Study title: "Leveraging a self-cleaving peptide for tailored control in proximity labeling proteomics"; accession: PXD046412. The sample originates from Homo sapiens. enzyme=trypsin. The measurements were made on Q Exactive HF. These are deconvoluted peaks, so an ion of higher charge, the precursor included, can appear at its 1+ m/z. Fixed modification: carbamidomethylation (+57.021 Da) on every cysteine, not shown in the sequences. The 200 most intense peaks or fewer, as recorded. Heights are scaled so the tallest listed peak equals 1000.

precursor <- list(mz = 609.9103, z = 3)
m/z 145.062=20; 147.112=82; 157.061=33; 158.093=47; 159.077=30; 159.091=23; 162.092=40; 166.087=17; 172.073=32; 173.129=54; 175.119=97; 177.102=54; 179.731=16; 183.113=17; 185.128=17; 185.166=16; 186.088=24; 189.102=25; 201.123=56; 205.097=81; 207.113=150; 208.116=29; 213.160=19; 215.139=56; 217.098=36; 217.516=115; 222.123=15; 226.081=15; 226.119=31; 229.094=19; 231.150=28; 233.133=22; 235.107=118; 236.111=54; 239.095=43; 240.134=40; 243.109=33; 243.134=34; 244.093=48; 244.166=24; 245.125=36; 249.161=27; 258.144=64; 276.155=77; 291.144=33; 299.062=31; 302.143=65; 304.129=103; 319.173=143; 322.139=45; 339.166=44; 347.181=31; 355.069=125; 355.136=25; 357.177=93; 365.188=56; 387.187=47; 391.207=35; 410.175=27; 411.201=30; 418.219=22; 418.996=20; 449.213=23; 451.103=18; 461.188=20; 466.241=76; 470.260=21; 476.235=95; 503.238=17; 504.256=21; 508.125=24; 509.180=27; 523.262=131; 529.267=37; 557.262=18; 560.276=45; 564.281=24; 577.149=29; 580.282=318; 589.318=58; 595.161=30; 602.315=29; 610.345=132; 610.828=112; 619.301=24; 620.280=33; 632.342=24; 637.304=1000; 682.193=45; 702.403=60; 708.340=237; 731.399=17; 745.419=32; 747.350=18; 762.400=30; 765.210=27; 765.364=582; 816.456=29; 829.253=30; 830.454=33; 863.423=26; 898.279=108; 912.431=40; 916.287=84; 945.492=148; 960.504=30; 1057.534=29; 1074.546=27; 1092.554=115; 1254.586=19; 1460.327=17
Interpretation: no peptide assigned
Precursor neutral mass: 1826.709 Da